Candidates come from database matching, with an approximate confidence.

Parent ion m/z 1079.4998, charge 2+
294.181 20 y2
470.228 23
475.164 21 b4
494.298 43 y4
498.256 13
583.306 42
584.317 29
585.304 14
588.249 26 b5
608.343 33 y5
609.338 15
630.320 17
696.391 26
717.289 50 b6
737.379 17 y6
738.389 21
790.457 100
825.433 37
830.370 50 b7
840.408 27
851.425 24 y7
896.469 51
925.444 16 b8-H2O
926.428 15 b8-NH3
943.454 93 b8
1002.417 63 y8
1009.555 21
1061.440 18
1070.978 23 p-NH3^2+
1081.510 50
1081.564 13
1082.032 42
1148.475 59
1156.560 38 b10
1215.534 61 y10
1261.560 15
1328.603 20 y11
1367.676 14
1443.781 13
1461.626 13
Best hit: GQC[Propionamide]DLELINVC[Trioxidation]NENSLFK
Conf.: 90%
Modified residues: propionamide on C3 and trioxidation on C11
Monoisotopic mass: 2156.9718 Da
Precursor error: +6.1 ppm
Intensity explained: 48%
Bond coverage: 11 of 17
Precursor neutral mass: 2156.985 Da

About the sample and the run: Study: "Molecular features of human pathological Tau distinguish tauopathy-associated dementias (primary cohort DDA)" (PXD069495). Organism(s): Homo sapiens. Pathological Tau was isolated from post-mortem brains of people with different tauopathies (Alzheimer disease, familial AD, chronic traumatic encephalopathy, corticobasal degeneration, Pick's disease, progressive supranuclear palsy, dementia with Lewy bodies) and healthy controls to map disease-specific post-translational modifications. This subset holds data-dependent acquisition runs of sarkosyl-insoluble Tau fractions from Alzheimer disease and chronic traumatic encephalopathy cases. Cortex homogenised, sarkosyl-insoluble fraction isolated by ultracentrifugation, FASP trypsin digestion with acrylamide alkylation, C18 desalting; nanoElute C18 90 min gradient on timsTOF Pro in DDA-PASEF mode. Sample conditions: material: cerebral cortex; clinical group: chronic traumatic encephalopathy; extract: sarkosyl-insoluble fraction. Digestion protease: trypsin. Instrument | timsTOF Pro.